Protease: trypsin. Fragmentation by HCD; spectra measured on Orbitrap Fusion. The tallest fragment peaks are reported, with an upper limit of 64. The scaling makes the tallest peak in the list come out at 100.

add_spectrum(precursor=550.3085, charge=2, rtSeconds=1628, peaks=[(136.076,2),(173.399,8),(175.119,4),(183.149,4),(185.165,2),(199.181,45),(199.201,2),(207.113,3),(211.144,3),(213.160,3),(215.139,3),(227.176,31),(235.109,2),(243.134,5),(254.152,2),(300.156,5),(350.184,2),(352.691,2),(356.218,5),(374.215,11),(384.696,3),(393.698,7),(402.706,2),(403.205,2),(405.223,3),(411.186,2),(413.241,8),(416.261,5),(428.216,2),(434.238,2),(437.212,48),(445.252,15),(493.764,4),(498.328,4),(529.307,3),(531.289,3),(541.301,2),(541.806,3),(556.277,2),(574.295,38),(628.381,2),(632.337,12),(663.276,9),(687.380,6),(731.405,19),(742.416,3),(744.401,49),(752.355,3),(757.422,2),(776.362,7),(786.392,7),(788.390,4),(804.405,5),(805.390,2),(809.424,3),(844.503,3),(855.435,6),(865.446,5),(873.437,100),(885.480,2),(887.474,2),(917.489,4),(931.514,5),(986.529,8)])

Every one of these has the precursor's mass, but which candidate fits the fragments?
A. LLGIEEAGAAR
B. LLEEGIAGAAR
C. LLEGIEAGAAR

C, LLEGIEAGAAR. Per candidate, the matched b and y ions number 8 for A, 9 for B and 12 for C.

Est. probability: 99%
Fragment assignments: y_1 (175.119), a_2 (199.181), int(LE-CO) (215.139), b_2 (227.176), int(LE) (243.134), int(LEG) (300.156), b_3 (356.218), y_4 (374.215), b_4 (413.241), y_9-H2O++ (428.216), y_5 (445.252), y_10++ (493.764), precursor-H2O++ (541.301), precursor-H2O++ isotope (541.806), y_6 (574.295), y_7 (687.380), y_8 (744.401), y_9-H2O (855.435), y_9 (873.437), y_10 (986.529)